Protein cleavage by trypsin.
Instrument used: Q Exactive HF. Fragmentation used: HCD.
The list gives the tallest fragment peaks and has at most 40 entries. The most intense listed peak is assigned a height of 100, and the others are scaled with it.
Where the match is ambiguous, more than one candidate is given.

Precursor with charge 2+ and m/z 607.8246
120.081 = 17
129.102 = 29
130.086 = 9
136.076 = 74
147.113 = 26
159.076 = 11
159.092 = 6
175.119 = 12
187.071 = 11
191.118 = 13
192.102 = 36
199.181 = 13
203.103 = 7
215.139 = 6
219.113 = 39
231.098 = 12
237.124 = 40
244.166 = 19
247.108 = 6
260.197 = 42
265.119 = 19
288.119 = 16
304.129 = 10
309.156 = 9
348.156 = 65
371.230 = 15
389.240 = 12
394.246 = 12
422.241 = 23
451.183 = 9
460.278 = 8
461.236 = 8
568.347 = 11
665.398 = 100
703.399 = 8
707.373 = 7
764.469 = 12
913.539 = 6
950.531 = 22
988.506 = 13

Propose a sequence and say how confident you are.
{"YTGEVPPNLPK": "very strong"}

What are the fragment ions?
{"129.102": "y1-H2O", "130.086": "y1-NH3", "136.076": "immonium Y", "147.113": "y1", "159.076": "internal-TG", "187.071": "internal-GE", "237.124": "a2", "244.166": "y2", "247.108": "b2-H2O", "265.119": "b2", "288.119": "internal-TGE", "304.129": "b3-H2O", "309.156": "internal-PPN", "422.241": "internal-PPNL", "451.183": "b4", "568.347": "y5", "665.398": "y6", "764.469": "y7", "950.531": "y9"}